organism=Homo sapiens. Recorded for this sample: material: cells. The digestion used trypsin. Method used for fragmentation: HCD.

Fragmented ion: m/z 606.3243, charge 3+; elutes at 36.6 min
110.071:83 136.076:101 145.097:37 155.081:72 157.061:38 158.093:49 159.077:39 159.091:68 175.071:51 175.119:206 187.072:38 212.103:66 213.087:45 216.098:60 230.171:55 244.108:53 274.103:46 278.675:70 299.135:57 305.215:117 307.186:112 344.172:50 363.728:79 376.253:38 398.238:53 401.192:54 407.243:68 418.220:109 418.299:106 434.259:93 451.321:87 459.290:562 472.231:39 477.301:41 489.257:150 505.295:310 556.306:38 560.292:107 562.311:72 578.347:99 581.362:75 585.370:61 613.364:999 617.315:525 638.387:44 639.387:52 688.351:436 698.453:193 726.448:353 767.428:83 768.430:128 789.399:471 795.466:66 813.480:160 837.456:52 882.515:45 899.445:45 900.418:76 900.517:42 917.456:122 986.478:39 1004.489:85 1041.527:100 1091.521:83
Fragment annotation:
| m/z | ion |
|---|---|
| 613.364 | b4 |
| 459.290 | b2 |
| 617.315 | y6 |
| 789.399 | y8 |
| 688.351 | y7 |
| 726.448 | b5 |
| 175.119 | y1 |
| 698.453 | a5 |
| 813.480 | b6 |
| 489.257 | y4 |
| 917.456 | y9 |
| 305.215 | intact tag |
| 418.220 | y3 |
| 560.292 | y5 |
| 1004.489 | y10 |
| 1091.521 | y11 |
| 155.081 | internal GP |
| 159.091 | imm W |
| 795.466 | b6-H2O |
| 212.103 | internal GPG |
| 585.370 | a4 |
| 216.098 | internal SQ |
| 401.192 | y3-NH3 |
| 244.108 | internal GW |
| 175.071 | internal SS |
| 344.172 | y2-NH3 |
| 158.093 | y1-NH3 |
| 899.445 | y9-H2O |
| 900.517 | b7 |
| 472.231 | y4-NH3 |
| 986.478 | y10-H2O |
| 157.061 | internal SS-H2O |
Best hit: (tmtpro)-PGPGLSSQTAGAAGWR 99%
Modifications: a TMTpro tag on the N-terminus | Explained intensity: 70% | Protein: Coilin (COIL, P38432) | Location: 353-368 | Taxon: Homo sapiens | Precursor neutral mass: 1815.951 Da | Order not shown by the fragments: P1-G2, P3-G4, G14-W15